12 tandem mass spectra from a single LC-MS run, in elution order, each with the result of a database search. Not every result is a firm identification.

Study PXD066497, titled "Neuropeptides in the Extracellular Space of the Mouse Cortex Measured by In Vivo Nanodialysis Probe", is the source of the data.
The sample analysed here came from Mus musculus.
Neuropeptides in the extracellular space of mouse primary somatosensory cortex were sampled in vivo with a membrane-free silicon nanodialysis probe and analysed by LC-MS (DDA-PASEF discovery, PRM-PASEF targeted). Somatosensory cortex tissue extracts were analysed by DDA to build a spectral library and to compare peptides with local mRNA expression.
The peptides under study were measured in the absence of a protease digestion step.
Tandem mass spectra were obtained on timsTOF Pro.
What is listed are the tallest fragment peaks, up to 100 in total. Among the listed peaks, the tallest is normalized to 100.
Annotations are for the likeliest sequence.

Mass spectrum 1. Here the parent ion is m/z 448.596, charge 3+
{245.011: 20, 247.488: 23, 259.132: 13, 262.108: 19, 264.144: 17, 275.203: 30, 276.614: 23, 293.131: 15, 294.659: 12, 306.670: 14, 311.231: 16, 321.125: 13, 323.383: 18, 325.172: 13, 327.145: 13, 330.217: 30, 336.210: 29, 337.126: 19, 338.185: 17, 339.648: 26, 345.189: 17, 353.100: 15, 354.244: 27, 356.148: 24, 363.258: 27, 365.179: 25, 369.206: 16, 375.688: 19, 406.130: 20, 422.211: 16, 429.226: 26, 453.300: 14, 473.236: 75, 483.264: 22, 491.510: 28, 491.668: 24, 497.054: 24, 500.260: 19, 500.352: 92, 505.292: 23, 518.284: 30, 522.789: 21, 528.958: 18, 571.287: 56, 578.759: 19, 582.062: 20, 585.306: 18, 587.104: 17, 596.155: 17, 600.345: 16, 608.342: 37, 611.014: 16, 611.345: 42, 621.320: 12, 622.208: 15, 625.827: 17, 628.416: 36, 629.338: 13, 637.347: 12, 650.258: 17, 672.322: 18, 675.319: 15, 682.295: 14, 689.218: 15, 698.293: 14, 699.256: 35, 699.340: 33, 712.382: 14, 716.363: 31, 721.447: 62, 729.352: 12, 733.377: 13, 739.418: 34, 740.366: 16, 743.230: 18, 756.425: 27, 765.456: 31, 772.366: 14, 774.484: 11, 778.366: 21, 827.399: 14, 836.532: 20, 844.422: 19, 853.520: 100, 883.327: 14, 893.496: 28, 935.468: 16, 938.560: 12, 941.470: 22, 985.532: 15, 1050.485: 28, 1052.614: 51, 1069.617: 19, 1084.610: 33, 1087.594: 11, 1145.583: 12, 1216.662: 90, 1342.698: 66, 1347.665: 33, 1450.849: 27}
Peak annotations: 275.20 (y2 +KK), 500.35 (y4 +PK), 628.42 (y5 +Q), 853.52 (y7 +PQ), 608.34 (y10++ +FNT), 294.66 (b5++), 716.36 (b6 +Q), 844.42 (b7 +Q), 941.47 (b8 +P), 571.29 (b5-NH3), 699.34 (b6-NH3), 827.40 (b7-NH3)
Candidate peptides:
1. KFNTPQQPKKK	0.85
2. none of these	0.15
Chemical formula: C61H102N18O16 | Backbone bonds with an ion: 7 of 10 | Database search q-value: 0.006 | Neutral mass: 1342.766 Da

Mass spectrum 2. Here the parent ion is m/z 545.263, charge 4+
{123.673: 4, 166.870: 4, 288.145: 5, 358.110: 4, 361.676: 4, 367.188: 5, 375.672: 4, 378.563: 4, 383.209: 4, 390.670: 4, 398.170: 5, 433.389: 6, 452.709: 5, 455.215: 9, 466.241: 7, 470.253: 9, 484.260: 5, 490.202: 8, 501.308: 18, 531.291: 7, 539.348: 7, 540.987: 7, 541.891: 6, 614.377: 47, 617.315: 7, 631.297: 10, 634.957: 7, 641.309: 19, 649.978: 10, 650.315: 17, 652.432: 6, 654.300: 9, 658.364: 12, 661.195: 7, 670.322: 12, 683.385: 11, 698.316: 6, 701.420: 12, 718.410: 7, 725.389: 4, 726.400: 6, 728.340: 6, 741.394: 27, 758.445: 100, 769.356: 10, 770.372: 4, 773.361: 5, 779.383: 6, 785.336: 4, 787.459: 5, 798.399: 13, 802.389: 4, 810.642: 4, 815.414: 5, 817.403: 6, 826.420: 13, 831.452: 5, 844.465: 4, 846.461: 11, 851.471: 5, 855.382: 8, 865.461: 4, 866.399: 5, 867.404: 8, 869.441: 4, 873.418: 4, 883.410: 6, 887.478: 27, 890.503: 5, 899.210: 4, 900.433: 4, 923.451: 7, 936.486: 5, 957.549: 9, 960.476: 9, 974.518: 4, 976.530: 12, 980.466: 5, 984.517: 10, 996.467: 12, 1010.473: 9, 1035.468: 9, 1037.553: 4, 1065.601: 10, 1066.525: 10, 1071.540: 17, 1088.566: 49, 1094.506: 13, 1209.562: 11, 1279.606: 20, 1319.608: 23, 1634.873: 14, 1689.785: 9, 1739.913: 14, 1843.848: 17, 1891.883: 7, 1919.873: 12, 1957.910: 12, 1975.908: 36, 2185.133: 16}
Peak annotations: nothing assigned
Candidate peptides: no confident match
Neutral mass: 2177.023 Da

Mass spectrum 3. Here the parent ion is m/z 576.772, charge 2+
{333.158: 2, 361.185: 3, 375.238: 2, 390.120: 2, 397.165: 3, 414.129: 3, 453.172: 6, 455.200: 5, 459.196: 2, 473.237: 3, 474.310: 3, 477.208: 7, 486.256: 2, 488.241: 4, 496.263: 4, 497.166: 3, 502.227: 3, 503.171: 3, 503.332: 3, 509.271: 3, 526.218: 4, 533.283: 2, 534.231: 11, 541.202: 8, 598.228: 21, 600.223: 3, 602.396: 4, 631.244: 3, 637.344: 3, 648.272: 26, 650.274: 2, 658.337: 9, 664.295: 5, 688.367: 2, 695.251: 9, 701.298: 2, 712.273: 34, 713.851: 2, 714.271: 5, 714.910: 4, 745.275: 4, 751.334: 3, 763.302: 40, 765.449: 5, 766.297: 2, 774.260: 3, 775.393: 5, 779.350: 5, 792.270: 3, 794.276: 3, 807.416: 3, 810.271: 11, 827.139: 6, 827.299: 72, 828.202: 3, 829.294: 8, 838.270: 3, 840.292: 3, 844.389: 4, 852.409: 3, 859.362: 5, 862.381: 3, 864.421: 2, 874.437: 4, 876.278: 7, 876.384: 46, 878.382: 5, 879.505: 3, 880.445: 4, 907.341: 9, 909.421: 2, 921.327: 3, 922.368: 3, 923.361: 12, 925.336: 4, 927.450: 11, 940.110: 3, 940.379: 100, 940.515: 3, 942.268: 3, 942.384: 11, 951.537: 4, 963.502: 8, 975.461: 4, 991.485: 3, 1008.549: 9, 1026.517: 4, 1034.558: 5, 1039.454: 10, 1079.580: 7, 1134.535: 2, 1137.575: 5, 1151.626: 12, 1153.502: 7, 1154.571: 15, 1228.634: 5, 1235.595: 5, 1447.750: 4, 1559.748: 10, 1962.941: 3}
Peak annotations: 397.17 (y3 +M(+15.99)CK), 541.20 (y5 +SG), 598.23 (y6 +G), 712.27 (y7 +N), 827.30 (y8 +D), 940.38 (y9 +I), 1039.45 (y10 +V), 333.16 (y3-CH4SO), 477.21 (y5-CH4SO), 534.23 (y6-CH4SO), 648.27 (y7-CH4SO), 695.25 (y7-NH3), 763.30 (y8-CH4SO), 810.27 (y8-NH3), 876.38 (y9-CH4SO), 922.37 (y9-H2O), 923.36 (y9-NH3)
Candidate peptides:
1. LVIDNGSGM(+15.99)CK	0.99
Chemical formula: C46H81N13O17S2 | Backbone bonds with an ion: 7 of 10 | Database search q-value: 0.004 | Neutral mass: 1151.529 Da

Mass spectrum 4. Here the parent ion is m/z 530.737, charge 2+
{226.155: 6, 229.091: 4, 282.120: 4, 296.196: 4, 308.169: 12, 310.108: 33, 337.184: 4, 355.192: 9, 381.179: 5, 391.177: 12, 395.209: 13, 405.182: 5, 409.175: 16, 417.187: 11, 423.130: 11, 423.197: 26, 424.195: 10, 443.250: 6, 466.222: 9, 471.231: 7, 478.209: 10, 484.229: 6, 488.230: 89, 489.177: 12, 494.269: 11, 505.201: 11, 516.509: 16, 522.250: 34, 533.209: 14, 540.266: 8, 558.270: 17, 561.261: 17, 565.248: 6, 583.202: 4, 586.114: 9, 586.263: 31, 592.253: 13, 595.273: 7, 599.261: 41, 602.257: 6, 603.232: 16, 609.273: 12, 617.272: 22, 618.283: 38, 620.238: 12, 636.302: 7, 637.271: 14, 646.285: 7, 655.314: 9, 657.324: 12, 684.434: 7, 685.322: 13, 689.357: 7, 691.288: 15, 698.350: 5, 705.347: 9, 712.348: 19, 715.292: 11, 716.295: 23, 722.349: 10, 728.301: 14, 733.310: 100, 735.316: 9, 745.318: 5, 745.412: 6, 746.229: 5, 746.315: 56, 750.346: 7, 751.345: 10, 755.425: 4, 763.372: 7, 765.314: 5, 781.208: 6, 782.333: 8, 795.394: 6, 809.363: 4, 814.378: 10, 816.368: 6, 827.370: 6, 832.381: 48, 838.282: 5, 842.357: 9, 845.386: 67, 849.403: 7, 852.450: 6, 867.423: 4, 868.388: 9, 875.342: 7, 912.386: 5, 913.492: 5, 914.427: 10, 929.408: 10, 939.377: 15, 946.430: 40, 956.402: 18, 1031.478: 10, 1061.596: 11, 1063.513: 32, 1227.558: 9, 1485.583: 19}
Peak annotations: 561.26 (y4), 618.28 (y5 +G), 733.31 (y6 +D), 832.38 (y7 +V), 946.43 (y8 +N), 229.09 (b2 +NN), 637.27 (b6), 750.35 (b7 +L), 715.29 (y6-H2O), 814.38 (y7-H2O), 620.24 (b6-NH3), 609.27 (a6), 722.35 (a7), 308.17 (internal GHL), 423.20 (internal DGHL), 471.23 (internal GHLY)
Candidate peptides:
1. NNVDGHLYE	0.99
Chemical formula: C45H65N13O17 | Backbone bonds with an ion: 7 of 8 | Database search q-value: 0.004 | Neutral mass: 1059.459 Da

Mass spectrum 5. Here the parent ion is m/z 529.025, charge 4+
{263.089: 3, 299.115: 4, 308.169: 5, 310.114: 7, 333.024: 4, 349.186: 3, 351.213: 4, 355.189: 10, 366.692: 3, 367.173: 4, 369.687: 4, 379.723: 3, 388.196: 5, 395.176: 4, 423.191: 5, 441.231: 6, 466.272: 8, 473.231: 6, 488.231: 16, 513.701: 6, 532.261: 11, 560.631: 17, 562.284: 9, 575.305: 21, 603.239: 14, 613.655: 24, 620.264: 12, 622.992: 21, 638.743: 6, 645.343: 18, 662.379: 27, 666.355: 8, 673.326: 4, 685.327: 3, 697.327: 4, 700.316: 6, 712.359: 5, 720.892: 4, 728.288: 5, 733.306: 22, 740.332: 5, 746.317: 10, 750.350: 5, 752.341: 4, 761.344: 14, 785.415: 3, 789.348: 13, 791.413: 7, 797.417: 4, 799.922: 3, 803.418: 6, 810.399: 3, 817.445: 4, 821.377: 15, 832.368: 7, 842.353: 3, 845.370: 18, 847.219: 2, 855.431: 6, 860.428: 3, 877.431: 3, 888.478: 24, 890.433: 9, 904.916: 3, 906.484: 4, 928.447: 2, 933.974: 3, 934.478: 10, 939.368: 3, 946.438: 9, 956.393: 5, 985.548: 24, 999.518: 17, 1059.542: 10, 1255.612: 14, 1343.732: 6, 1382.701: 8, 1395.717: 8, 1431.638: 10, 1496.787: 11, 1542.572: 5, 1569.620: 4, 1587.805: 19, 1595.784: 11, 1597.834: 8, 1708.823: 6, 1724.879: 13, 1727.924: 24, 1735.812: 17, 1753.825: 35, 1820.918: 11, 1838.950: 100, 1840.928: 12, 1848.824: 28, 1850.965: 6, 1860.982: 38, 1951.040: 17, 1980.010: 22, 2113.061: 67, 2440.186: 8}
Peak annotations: 1496.79 (y13), 817.45 (y14++ +H), 1860.98 (y16 +AR), 999.52 (y17++ +H), 821.38 (b7), 934.48 (b8 +L), 1595.78 (b13), 877.43 (b15++ +TG), 933.97 (b16++ +I), 622.99 (b16+++), 1980.01 (b17 +L), 2113.06 (p)
Candidate peptides:
1. DHARHGFLPRHRDTGILD	0.90
Chemical formula: C91H141N33O26 | Backbone bonds with an ion: 10 of 17 | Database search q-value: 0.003 | Neutral mass: 2112.071 Da

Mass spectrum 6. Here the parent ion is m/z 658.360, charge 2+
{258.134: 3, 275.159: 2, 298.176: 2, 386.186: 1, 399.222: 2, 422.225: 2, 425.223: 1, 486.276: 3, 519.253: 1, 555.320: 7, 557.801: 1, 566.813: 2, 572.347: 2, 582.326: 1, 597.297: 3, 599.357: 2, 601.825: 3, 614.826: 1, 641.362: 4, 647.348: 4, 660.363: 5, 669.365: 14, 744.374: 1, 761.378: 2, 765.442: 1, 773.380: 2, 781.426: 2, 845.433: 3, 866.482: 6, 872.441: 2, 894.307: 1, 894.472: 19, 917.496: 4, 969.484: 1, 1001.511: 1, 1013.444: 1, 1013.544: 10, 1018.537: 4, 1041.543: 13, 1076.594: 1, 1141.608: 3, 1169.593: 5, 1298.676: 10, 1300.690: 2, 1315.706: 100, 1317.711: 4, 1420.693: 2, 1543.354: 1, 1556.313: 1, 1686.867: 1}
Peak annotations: 647.35 (y6), 761.38 (y7 +N), 917.50 (y8 +R), 1018.54 (y9 +T), 298.18 (b3 +SLP), 399.22 (b4 +T), 555.32 (b5 +R), 669.37 (b6 +N), 1141.61 (b11), 744.37 (y7-NH3), 1001.51 (y9-NH3), 1315.71 (p)
Candidate peptides:
1. SLPTRNSLGQSR	0.85
2. none of these	0.15
Chemical formula: C53H94N20O19 | Backbone bonds with an ion: 5 of 11 | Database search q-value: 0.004 | Neutral mass: 1314.705 Da

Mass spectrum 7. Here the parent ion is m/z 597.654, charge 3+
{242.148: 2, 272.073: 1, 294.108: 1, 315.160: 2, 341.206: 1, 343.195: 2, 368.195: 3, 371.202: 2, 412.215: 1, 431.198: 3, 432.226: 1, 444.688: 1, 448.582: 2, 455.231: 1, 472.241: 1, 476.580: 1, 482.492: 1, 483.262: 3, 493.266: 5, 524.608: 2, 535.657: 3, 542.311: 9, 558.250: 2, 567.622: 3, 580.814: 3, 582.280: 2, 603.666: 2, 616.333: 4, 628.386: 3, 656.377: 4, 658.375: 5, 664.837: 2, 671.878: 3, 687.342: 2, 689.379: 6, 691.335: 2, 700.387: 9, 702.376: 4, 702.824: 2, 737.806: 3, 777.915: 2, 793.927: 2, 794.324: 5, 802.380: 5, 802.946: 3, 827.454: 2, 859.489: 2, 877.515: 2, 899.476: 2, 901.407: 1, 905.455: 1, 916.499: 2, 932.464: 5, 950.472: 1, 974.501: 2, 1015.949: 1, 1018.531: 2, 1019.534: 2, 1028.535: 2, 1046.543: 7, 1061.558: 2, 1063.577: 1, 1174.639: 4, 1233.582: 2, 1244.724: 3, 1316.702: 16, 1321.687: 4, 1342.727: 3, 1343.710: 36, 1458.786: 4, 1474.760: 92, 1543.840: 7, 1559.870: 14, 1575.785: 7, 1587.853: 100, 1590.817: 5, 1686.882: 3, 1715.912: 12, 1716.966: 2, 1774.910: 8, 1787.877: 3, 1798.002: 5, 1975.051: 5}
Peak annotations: 859.49 (y8), 974.50 (y9 +D), 689.38 (y13++), 315.16 (b3 +AKD), 932.46 (b9), 1343.71 (b13), 1474.76 (b14 +M), 1587.85 (b15 +L), 1715.91 (b16 +Q), 431.20 (y4-NH3), 1028.54 (y10-NH3), 1458.79 (y14-H2O), 493.27 (b10-H2O++), 1559.87 (a15), 242.15 (internal LQ), 343.20 (internal KDV)
Candidate peptides:
1. AKDVKFGADARALMLQG	0.60
2. none of these	0.40
Neutral mass: 1789.940 Da

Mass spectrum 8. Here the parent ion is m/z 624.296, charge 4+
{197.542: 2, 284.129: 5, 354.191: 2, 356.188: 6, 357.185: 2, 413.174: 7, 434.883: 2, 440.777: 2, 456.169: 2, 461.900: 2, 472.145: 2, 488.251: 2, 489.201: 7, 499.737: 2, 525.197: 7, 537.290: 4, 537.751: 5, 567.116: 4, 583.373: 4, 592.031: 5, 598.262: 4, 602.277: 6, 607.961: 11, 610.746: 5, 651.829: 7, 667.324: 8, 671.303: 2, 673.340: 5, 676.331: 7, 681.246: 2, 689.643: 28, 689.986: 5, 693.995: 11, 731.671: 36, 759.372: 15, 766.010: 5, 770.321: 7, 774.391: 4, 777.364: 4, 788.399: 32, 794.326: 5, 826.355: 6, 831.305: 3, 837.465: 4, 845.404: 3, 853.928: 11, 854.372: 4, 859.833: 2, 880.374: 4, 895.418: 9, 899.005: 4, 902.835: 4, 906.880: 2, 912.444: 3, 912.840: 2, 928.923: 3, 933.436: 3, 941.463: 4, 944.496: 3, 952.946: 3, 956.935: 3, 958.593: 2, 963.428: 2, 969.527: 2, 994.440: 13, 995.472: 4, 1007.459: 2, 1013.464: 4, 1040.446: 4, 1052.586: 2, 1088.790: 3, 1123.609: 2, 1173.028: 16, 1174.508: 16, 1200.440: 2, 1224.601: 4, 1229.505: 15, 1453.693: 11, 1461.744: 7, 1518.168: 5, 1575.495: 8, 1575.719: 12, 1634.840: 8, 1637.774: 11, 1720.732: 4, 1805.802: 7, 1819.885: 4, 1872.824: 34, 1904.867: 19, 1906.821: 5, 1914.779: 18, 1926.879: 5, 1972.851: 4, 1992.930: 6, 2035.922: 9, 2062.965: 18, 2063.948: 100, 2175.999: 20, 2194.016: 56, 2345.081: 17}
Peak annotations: nothing assigned
Candidate peptides: no peptide assigned
Neutral mass: 2493.155 Da

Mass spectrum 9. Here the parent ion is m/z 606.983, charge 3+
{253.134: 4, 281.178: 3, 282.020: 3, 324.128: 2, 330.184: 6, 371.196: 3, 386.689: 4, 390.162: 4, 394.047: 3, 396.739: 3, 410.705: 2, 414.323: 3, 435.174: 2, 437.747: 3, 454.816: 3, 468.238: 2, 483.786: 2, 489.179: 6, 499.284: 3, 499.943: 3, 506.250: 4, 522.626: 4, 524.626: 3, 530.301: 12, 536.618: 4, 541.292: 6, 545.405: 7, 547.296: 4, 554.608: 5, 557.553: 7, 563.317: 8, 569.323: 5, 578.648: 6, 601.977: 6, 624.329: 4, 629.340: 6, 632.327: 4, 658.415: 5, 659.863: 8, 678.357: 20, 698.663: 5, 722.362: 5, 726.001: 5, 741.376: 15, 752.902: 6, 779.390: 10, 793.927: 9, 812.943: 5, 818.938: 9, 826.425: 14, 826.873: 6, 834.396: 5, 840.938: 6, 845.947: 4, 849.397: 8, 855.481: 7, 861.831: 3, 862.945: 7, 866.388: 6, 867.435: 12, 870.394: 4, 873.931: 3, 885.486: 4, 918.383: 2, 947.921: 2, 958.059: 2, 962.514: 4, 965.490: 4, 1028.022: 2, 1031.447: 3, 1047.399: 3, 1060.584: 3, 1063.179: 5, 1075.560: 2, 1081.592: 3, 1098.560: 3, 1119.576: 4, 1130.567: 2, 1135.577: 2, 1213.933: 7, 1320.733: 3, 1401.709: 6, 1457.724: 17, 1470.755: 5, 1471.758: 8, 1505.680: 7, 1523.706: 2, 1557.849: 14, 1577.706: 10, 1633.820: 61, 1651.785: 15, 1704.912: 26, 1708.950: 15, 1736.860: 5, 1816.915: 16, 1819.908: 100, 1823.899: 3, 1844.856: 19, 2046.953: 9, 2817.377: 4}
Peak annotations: nothing assigned
Candidate peptides: no confident match
Neutral mass: 1817.927 Da

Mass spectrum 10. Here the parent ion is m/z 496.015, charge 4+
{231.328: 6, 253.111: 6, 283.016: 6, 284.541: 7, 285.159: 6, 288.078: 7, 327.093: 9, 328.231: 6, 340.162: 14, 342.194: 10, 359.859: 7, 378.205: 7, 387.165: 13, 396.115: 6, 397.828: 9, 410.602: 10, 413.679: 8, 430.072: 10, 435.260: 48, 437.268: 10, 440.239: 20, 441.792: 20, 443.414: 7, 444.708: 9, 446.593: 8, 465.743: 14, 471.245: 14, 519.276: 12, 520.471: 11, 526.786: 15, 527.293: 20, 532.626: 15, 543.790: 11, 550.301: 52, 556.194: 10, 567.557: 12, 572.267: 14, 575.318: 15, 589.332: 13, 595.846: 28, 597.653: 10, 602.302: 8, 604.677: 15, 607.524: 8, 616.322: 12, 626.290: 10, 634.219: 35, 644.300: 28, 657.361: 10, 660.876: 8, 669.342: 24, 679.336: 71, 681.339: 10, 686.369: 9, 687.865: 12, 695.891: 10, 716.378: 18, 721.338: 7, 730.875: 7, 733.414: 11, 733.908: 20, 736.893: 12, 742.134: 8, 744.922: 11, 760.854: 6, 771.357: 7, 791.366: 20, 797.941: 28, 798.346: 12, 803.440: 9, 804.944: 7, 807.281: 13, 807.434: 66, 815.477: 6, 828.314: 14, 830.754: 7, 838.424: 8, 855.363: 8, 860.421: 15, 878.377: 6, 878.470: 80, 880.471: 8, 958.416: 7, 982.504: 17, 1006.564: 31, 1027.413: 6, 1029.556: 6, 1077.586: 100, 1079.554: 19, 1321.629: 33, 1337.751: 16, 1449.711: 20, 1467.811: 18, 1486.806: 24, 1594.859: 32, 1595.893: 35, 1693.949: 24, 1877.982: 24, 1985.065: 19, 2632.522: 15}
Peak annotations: nothing assigned
Candidate peptides: none found
Neutral mass: 1980.031 Da

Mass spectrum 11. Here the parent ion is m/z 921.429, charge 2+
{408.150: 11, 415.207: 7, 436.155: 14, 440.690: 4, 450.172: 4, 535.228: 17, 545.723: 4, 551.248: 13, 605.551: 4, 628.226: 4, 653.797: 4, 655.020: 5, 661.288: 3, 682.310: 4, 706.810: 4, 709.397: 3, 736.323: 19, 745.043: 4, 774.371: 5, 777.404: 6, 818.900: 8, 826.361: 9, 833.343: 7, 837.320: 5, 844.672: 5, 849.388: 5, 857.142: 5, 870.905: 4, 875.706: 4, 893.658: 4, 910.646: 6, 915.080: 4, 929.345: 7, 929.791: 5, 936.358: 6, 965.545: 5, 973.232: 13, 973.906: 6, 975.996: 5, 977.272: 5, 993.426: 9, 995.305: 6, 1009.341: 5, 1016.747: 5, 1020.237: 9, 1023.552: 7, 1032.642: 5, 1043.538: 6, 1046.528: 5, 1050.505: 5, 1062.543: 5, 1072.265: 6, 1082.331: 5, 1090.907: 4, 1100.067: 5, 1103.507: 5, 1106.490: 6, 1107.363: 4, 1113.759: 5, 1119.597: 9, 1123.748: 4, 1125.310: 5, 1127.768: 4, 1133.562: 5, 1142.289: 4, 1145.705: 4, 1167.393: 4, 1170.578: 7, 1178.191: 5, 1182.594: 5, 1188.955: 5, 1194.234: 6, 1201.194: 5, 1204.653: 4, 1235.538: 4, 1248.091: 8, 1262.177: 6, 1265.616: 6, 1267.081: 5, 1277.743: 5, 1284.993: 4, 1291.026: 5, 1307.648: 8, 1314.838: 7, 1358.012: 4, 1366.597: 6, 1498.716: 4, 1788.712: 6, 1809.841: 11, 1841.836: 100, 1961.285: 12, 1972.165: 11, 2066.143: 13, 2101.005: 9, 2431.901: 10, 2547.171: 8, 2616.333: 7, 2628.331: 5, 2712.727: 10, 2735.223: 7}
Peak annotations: 551.25 (y5), 736.32 (y8 +GGA), 1307.65 (y13), 777.40 (y15++ +FV), 436.16 (b3 +(+42.01)-MDF), 535.23 (b4 +V), 661.29 (y7-H2O)
Candidate peptides:
1. (+42.01)-MDFVMKQALGGATKDMG	0.45
2. none of these	0.55
Neutral mass: 1840.843 Da

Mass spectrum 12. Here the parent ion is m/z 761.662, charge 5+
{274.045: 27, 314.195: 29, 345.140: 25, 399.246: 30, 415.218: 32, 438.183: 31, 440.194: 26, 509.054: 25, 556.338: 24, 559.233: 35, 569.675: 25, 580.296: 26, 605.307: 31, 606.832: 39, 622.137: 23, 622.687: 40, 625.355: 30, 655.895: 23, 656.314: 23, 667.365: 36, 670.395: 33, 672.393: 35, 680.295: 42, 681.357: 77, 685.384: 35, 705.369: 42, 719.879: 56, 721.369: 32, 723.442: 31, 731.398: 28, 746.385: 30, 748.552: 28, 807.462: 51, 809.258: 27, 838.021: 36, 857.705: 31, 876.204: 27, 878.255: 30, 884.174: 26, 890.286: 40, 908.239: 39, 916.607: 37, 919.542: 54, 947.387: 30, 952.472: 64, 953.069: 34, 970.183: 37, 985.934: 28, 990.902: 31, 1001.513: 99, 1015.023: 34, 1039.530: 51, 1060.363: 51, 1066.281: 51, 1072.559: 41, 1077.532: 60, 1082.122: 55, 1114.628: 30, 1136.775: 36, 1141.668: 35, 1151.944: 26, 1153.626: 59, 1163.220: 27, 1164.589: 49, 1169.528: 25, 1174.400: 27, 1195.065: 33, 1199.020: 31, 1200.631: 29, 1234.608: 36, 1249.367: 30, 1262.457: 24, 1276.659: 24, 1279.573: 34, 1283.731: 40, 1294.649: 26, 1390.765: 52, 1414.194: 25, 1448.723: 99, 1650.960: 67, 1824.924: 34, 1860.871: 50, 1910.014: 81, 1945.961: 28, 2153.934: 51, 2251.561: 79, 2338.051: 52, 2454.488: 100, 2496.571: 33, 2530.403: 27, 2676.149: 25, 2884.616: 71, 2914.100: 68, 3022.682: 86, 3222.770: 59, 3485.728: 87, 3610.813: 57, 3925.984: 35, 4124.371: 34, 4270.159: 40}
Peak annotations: nothing assigned
Candidate peptides: unknown
Neutral mass: 3803.274 Da